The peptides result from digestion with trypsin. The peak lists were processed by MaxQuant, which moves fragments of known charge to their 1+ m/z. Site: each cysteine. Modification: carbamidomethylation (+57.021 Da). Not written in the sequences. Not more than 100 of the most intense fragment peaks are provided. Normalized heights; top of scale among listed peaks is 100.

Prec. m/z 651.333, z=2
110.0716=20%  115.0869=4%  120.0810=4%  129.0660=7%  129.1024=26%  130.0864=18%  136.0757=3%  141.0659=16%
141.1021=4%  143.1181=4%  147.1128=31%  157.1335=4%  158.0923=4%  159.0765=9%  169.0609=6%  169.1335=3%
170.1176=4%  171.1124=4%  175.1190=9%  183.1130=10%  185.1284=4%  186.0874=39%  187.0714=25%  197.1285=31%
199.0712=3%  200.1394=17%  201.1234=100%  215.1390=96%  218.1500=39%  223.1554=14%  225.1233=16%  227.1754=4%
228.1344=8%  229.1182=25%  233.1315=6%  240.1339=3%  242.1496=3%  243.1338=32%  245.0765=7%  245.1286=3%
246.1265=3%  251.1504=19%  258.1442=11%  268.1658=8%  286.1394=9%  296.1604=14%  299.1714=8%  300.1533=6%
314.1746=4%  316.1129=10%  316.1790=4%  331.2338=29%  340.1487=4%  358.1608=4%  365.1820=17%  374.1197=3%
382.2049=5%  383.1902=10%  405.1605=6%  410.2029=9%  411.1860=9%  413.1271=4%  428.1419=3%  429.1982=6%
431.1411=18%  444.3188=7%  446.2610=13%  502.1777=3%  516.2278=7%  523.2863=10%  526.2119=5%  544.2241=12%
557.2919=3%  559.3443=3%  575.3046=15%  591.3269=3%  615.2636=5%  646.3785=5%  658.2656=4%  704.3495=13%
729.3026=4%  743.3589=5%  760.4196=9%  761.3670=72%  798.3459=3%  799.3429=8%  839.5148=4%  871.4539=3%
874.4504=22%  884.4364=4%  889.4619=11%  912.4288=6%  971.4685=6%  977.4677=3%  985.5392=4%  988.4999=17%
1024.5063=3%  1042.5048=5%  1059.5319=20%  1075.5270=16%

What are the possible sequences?
1) ELANLGEEDIAK | 0.99

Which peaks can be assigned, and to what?
129.1024 is y1-H2O; 130.0864 is y1-NH3; 143.1181 is int. LG-CO; 147.1128 is y1; 157.1335 is int. LA-CO; 158.0923 is int. AN-CO; 159.0765 is int. GE-CO; 169.0609 is int. GE-H2O; 171.1124 is int. LG; 185.1284 is int. LA; 186.0874 is int. AN; 187.0714 is int. GE; 200.1394 is y2-H2O; 201.1234 is y2-NH3; 215.1390 is a2; 218.1500 is y2; 225.1233 is b2-H2O; 228.1344 is int. NL; 229.1182 is int. DI; 243.1338 is b2; 245.0765 is int. ED; 296.1604 is b3-H2O; 299.1714 is int. LAN; 300.1533 is int. LGE; 314.1746 is b3; 316.1129 is int. GEE; 331.2338 is y3; 340.1487 is int. EDI-H2O; 358.1608 is int. EDI; 374.1197 is int. EED; 410.2029 is b4-H2O; 411.1860 is b4-NH3; 429.1982 is int. LGEE; 431.1411 is int. GEED; 446.2610 is y4; 523.2863 is b5-H2O; 557.2919 is y5-H2O; 575.3046 is y5; 704.3495 is y6; 743.3589 is y7-H2O; 761.3670 is y7; 874.4504 is y8; 971.4685 is y9-NH3; 988.4999 is y9; 1042.5048 is y10-NH3; 1059.5319 is y10